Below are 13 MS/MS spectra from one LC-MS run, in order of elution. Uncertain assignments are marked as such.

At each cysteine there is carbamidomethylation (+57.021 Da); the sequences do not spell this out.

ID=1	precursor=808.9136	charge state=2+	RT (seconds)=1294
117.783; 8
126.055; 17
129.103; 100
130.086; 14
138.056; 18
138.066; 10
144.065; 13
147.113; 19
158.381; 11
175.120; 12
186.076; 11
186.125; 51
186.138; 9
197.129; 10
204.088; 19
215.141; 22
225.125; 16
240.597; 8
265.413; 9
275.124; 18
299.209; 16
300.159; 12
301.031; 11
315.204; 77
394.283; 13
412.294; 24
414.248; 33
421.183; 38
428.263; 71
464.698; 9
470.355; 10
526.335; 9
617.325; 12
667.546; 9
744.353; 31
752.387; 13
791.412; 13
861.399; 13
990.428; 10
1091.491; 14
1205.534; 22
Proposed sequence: IGKLNTEEN(+0.98)NSTPAK 95%
Error: +4.5 ppm
Fragment ions: {"129.103": "y1-H2O", "130.086": "y1-NH3", "147.113": "y1", "299.209": "b3", "315.204": "y3", "394.283": "b4-H2O", "412.294": "b4", "526.335": "b5", "617.325": "y6", "861.399": "y8", "1091.491": "y10", "1205.534": "y11"}

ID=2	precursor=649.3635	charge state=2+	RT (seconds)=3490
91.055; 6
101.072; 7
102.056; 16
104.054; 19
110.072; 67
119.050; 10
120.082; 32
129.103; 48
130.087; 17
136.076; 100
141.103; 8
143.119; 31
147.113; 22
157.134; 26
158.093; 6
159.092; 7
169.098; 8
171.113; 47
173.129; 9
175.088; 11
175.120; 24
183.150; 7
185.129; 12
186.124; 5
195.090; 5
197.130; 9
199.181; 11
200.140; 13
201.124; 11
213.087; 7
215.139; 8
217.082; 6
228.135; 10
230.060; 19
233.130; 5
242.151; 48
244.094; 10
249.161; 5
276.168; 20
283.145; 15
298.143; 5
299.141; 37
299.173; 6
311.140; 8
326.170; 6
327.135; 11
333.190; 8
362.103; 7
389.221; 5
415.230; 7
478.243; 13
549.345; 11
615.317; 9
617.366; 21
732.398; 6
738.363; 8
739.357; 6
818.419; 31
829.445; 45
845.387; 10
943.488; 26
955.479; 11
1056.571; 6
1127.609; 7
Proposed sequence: AVAINPDLVE(+14.02)SR 50% or something else 50%
Fragment ions: {"143.119": "a2", "158.093": "y1-NH3", "171.113": "b2", "175.120": "y1", "242.151": "b3", "299.173": "internal AIN", "326.170": "internal PDL", "415.230": "y7(2+)", "617.366": "y5", "732.398": "y6", "829.445": "y7", "943.488": "y8", "1056.571": "y9", "1127.609": "y10"}

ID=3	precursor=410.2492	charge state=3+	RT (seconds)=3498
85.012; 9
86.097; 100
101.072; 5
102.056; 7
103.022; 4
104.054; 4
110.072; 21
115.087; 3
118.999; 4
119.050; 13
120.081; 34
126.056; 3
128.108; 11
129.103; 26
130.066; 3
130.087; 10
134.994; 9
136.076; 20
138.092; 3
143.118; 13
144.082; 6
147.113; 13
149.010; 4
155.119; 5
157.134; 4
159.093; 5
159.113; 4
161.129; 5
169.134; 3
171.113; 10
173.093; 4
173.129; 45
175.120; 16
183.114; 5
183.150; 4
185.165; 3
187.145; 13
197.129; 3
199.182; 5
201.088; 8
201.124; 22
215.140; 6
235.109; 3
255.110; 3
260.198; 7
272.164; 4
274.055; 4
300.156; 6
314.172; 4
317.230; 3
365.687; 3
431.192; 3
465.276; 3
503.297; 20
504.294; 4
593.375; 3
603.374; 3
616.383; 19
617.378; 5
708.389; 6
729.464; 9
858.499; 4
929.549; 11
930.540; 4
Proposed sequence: VTVAEILGER(+14.02)K 85% or something else 15%
Error: +5.8 ppm
Fragment ions: {"86.097": "imm(L/I)", "102.056": "imm(E)", "129.103": "y1-H2O", "130.087": "y1-NH3", "143.118": "internal VA-CO", "147.113": "y1", "171.113": "internal VA", "173.093": "internal AE-CO", "173.129": "a2", "183.114": "b2-H2O", "201.088": "internal AE", "201.124": "b2", "272.164": "internal TVA", "300.156": "internal VAE", "314.172": "internal AEI", "317.230": "y2", "465.276": "y8(2+)", "503.297": "y4", "616.383": "y5", "729.464": "y6", "858.499": "y7", "929.549": "y8"}

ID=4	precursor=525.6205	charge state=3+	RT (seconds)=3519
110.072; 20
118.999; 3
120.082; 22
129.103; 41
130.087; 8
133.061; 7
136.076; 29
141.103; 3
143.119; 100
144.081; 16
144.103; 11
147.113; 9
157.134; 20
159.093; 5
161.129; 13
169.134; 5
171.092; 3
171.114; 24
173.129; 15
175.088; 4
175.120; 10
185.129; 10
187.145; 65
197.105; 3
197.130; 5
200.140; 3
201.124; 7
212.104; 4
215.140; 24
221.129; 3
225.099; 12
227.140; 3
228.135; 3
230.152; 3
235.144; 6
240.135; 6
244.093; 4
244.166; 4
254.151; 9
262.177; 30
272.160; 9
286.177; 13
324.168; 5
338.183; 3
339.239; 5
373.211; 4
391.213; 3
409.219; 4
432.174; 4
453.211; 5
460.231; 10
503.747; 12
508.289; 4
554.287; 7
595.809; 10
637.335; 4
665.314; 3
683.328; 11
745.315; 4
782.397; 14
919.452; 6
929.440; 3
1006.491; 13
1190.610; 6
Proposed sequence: GITIAISHVEYETK(+14.02) 65% or GITIAISHVEYE(+14.02)TK 10% or something else 25%
Fragment ions, taking the likeliest candidate: {"110.072": "imm(H)", "136.076": "imm(Y)", "143.119": "a2", "144.103": "y1-NH3", "157.134": "internal IA-CO", "161.129": "y1", "171.114": "b2", "173.129": "internal IS-CO", "185.129": "internal IA", "187.145": "internal IT-CO", "197.105": "internal SH-CO", "197.130": "internal IT-H2O", "201.124": "internal IS", "215.140": "internal IT", "225.099": "internal SH", "244.166": "a3", "254.151": "b3-H2O", "262.177": "y2", "272.160": "b3", "286.177": "internal TIA", "324.168": "internal SHV", "338.183": "internal ISH", "373.211": "y3-H2O", "409.219": "internal AISH", "453.211": "internal SHVE", "460.231": "y7(2+)", "503.747": "y8(2+)", "554.287": "y4", "595.809": "y10(2+)", "665.314": "y5-H2O", "683.328": "y5", "782.397": "y6", "919.452": "y7", "1006.491": "y8", "1190.610": "y10"}

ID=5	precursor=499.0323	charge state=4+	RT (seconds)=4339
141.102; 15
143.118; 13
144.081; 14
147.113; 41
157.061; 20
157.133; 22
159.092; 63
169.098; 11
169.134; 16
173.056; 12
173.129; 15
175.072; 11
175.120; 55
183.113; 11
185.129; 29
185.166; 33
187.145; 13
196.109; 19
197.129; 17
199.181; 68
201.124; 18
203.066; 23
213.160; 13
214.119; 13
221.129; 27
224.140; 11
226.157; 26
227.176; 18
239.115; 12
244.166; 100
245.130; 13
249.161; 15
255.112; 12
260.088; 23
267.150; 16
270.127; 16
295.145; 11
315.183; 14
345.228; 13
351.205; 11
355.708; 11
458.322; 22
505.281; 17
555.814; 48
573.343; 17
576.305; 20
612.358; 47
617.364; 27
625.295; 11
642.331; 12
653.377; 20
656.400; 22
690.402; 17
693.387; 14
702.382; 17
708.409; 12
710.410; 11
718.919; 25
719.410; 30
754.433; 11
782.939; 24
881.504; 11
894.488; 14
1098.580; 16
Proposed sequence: IISDGAGGVIITWHDLR(+14.02)R 80% or something else 20%
Fragment ions: {"159.092": "imm(W)", "175.120": "y1", "199.181": "a2", "214.119": "internal GGV", "227.176": "b2", "260.088": "internal SDG", "355.708": "y5(2+)", "458.322": "y3", "555.814": "y8(2+)", "573.343": "y4", "612.358": "y9(2+)", "653.377": "y10-NH3(2+)", "690.402": "y11(2+)", "693.387": "y5-NH3", "710.410": "y5", "718.919": "y12(2+)", "754.433": "y13(2+)", "782.939": "y14(2+)"}

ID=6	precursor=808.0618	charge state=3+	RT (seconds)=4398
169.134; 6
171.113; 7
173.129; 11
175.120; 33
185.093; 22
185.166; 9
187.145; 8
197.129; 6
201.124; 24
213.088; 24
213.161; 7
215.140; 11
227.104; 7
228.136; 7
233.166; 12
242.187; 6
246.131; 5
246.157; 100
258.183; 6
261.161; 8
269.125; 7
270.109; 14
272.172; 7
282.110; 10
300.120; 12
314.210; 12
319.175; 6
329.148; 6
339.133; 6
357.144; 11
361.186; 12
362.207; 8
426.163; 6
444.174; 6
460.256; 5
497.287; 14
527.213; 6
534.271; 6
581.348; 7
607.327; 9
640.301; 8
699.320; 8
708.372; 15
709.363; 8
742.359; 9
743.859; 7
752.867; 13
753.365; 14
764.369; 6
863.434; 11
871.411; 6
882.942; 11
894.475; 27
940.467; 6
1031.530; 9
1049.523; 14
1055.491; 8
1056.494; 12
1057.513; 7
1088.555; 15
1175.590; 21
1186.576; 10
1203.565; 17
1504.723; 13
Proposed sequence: SPDGSTLFISNQSGHSVTFVDAR 99%
Error: +3.1 ppm | Termini: one end was not made by the enzyme
Fragment ions: {"173.129": "internal IS-CO", "175.120": "y1", "185.093": "b2", "187.145": "internal TL-CO", "197.129": "internal TL-H2O", "201.124": "internal IS", "213.088": "internal PD", "215.140": "internal TL", "233.166": "internal LF-CO", "246.157": "y2", "261.161": "internal LF", "270.109": "internal PDG", "282.110": "b3-H2O", "300.120": "b3", "329.148": "a4", "339.133": "b4-H2O", "357.144": "b4", "361.186": "y3", "362.207": "internal TLF", "426.163": "b5-H2O", "444.174": "b5", "460.256": "y4", "527.213": "b6-H2O", "607.327": "y5", "640.301": "b7-H2O", "708.372": "y6", "743.859": "y14-H2O(2+)", "752.867": "y14(2+)", "753.365": "y14(2+) M+1", "882.942": "y16(2+)", "894.475": "y8", "1031.530": "y9", "1088.555": "y10", "1175.590": "y11", "1504.723": "y14"}

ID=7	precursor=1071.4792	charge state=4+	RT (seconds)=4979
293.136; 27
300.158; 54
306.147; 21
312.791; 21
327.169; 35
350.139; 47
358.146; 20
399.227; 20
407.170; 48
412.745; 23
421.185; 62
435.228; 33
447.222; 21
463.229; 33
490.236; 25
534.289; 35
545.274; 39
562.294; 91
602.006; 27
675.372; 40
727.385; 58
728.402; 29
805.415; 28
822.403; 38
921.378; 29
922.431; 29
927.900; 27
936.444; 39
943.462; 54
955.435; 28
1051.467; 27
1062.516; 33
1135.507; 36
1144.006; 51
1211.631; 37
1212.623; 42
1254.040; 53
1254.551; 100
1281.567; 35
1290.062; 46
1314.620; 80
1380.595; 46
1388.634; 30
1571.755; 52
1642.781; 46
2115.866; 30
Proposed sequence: VLADYIEETDADGNPTAGYWNDNDAGSLGENASENNHSKK with an M+1 precursor 70% or VLADYIEETDADGNPTAGYWN(+0.98)DNDAGSLGENASENNHSKK 10% or something else 20%
Fragment ions, taking the likeliest candidate: {"300.158": "internal LAD", "327.169": "internal PTAG", "350.139": "internal ADY", "399.227": "b4", "463.229": "y8-H2O(2+)", "490.236": "internal PTAGY", "562.294": "b5", "675.372": "b6", "727.385": "y6", "927.900": "y18-NH3(2+)", "936.444": "y18(2+)", "943.462": "y8", "1135.507": "y21-NH3(2+)", "1144.006": "y21(2+)", "1254.040": "y23(2+)", "1254.551": "y23(2+) M+1", "1314.620": "y12", "1388.634": "y26(2+)", "1571.755": "y15", "1642.781": "y16"}

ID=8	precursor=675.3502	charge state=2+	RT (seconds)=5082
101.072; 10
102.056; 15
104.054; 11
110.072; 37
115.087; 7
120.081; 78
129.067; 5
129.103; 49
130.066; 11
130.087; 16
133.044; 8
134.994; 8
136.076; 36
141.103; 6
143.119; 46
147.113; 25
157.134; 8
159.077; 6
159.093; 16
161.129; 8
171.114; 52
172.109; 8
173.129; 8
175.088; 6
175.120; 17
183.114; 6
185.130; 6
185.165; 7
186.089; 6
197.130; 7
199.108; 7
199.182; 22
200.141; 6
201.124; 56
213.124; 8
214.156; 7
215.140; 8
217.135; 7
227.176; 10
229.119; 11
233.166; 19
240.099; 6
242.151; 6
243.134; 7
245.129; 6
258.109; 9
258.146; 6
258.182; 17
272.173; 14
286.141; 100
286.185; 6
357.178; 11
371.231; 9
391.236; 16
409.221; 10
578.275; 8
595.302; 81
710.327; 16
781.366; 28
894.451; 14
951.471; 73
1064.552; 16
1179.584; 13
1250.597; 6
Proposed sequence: VADIGLADWGYR(+14.02) 60% or something else 40%
Fragment ions: {"136.076": "imm(Y)", "143.119": "a2", "157.134": "internal LA-CO", "159.093": "imm(W)", "171.114": "b2", "172.109": "y1-NH3", "185.130": "internal LA", "201.124": "internal DI-CO", "229.119": "internal DI", "242.151": "internal GLA", "258.146": "a3", "286.141": "b3", "357.178": "internal ADIG", "409.221": "y3", "578.275": "y4-NH3", "595.302": "y4", "710.327": "y5", "781.366": "y6", "894.451": "y7", "951.471": "y8", "1064.552": "y9", "1179.584": "y10"}

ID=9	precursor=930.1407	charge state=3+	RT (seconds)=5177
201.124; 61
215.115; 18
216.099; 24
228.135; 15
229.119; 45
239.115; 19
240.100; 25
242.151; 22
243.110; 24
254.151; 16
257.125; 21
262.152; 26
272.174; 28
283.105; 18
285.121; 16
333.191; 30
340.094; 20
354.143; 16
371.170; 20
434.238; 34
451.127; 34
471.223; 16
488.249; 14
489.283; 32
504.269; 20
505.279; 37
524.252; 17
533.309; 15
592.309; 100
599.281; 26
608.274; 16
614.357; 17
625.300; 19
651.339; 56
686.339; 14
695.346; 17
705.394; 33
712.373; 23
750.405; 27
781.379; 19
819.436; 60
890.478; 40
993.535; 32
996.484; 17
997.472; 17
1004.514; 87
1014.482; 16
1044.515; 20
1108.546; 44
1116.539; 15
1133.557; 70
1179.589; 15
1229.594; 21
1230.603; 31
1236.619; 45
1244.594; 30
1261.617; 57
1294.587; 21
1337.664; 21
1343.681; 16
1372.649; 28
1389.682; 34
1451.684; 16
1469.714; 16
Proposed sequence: VENQQLSQSLASLQQENANLSATASR with an M+1 precursor 99%
Fragment ions: {"201.124": "a2", "215.115": "internal NQ-CO", "216.099": "internal SQ", "228.135": "internal NL", "229.119": "b2", "242.151": "internal QL", "243.110": "internal NQ", "257.125": "internal QQ", "262.152": "y2", "333.191": "y3", "371.170": "internal NQQ", "434.238": "y4", "471.223": "b4", "488.249": "y5-NH3", "505.279": "y5", "592.309": "y6", "599.281": "b5", "686.339": "y13-H2O(2+)", "695.346": "y13(2+)", "705.394": "y7", "712.373": "b6", "781.379": "b7-H2O", "819.436": "y8", "890.478": "y9", "996.484": "b9-H2O", "997.472": "b9-NH3", "1004.514": "y10", "1014.482": "b9", "1116.539": "y11-NH3", "1133.557": "y11", "1244.594": "y12-NH3", "1261.617": "y12", "1372.649": "y13-NH3", "1389.682": "y13"}

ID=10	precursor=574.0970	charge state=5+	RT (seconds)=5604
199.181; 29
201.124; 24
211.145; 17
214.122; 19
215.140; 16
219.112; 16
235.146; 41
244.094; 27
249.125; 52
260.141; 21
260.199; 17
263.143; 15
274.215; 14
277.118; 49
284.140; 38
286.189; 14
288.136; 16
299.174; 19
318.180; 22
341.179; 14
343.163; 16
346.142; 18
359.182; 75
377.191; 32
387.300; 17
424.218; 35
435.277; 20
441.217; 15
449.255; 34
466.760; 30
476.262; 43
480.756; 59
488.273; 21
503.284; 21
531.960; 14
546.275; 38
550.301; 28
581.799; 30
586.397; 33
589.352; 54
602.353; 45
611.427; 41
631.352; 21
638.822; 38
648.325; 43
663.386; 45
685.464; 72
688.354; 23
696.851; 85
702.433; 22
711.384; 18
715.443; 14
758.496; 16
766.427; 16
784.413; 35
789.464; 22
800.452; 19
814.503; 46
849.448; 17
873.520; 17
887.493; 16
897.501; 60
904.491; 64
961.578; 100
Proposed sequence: GRPNHIDGLMANVVPPWYPEMFR(+14.02)R 25% or GRPNHIDGLMANVVPPWYPE(+14.02)MFRR 10% or something else 65%
Fragment ions, taking the likeliest candidate: {"424.218": "b8(2+)", "480.756": "b9(2+)", "546.275": "b10(2+)", "581.799": "b11(2+)", "638.822": "b12(2+)", "648.325": "y9(2+)", "688.354": "b13(2+)", "696.851": "y10(2+)", "849.448": "y6"}

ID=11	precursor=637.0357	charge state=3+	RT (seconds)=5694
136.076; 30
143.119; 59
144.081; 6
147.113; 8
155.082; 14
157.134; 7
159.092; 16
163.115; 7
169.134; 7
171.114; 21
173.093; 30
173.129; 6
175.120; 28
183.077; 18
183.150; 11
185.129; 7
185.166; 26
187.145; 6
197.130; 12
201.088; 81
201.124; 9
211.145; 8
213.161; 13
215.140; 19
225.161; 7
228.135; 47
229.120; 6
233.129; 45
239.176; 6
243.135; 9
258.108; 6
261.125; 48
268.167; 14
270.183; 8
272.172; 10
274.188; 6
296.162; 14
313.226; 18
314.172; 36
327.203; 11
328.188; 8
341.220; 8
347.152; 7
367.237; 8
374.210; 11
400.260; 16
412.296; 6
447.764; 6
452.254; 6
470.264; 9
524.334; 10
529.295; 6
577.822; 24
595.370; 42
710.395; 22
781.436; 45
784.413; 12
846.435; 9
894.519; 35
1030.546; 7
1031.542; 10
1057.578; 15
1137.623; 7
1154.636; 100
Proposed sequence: EALVGIGIPYIADAHLVR with an M+2 precursor 99%
Fragment ions: {"136.076": "imm(Y)", "143.119": "internal GI-CO", "157.134": "internal AL-CO", "171.114": "internal GI", "173.093": "a2", "175.120": "y1", "183.077": "b2-H2O", "183.150": "internal IP-CO", "185.129": "internal AL", "185.166": "internal LV-CO", "201.088": "b2", "211.145": "internal IP", "213.161": "internal LV", "228.135": "internal GIG", "233.129": "internal PY-CO", "258.108": "internal ADA", "261.125": "internal PY", "268.167": "internal GIP", "270.183": "internal LVG", "274.188": "y2", "296.162": "b3-H2O", "314.172": "b3", "327.203": "internal VGIG", "341.220": "internal ALVG", "374.210": "internal IPY", "447.764": "y8(2+)", "452.254": "b5-H2O", "470.264": "b5", "524.334": "y4", "529.295": "y9(2+)", "577.822": "y10(2+)", "595.370": "y5", "710.395": "y6", "781.436": "y7", "894.519": "y8", "1057.578": "y9", "1154.636": "y10"}

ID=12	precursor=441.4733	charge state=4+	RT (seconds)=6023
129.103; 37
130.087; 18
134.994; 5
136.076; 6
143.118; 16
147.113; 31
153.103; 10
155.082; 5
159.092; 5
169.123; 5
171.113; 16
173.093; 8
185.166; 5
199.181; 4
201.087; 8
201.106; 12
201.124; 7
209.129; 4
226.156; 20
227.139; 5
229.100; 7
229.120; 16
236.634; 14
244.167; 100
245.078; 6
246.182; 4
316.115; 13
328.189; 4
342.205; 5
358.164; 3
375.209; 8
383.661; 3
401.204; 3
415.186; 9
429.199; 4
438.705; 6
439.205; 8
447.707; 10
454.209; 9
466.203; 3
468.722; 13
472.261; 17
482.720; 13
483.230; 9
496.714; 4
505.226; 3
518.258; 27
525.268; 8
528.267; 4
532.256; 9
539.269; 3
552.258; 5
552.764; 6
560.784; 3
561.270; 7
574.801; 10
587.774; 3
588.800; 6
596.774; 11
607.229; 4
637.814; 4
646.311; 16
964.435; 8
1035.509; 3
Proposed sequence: VAEDLLIDGVLDPMPK with a calcium ion in place of two protons (+37.947 Da) (unlocalised) 90%
Fragment ions: {"129.103": "y1-H2O", "130.087": "y1-NH3", "143.118": "a2", "147.113": "y1", "153.103": "b2-H2O", "171.113": "b2", "173.093": "internal AE-CO", "201.087": "internal AE", "201.106": "internal PM-CO", "201.124": "internal DL-CO", "226.156": "y2-H2O", "227.139": "y2-NH3", "229.100": "internal PM", "229.120": "internal DL", "236.634": "y4(2+)", "244.167": "y2", "245.078": "internal ED", "316.115": "internal AED", "328.189": "internal VLD", "342.205": "internal DLL", "358.164": "internal EDL", "375.209": "y3", "415.186": "b4", "429.199": "internal AEDL", "472.261": "y4", "496.714": "y9-NH3(2+)", "505.226": "y9(2+)", "528.267": "b5", "552.764": "y10-H2O(2+)", "964.435": "b9"}

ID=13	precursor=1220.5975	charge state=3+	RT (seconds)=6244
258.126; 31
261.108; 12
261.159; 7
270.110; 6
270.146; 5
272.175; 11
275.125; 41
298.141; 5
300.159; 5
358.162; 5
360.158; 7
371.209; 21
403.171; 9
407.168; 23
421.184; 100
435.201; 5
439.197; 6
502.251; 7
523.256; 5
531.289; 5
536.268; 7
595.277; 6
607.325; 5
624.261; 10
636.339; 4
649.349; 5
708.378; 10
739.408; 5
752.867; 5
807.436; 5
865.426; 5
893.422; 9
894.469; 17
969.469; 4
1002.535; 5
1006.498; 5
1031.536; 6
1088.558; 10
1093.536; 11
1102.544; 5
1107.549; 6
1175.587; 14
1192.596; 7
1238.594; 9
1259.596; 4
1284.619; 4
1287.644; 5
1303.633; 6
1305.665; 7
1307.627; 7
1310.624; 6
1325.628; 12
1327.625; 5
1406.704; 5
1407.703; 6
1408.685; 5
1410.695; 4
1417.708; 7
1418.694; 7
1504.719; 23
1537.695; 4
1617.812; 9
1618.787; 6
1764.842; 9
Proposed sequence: (+27.99)-TDLPGPFHITMSPDGSTLFISNQSGHSVTFVDAR 55% or T(+27.99)DLPGPFHITMSPDGSTLFISNQSGHSVTFVDAR 25% or something else 20%
Fragment ions, taking the likeliest candidate: {"270.110": "internal PDG", "358.162": "b3", "536.268": "y10-NH3(2+)", "607.325": "y5", "649.349": "internal PGPFHI", "708.378": "y6", "752.867": "y14(2+)", "807.436": "y7", "865.426": "a8", "893.422": "b8", "894.469": "y8", "1006.498": "b9", "1031.536": "y9", "1088.558": "y10", "1107.549": "b10", "1175.587": "y11", "1238.594": "b11", "1303.633": "y12", "1307.627": "b12-H2O", "1325.628": "b12", "1327.625": "y25(2+)", "1417.708": "y13", "1504.719": "y14", "1537.695": "b14", "1617.812": "y15", "1764.842": "y16"}

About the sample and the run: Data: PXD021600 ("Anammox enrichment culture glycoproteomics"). Organisms in this study: Candidatus Kuenenia stuttgartensis and Candidatus Brocadia sapporoensis. The study characterises the surface-layer protein glycosylation of anammox bacteria, mainly Ca. Kuenenia stuttgartiensis, using a new untargeted glycoproteomics approach that bins glycan masses from high-resolution shotgun proteomics data. Enrichment culture biomass and a gel-isolated putative surface-layer protein of Ca. Brocadia sapporoensis were analysed. Recorded for this sample: material: enrichment culture biomass. The peptides come from proteins digested with trypsin. These are HCD spectra acquired on Q Exactive.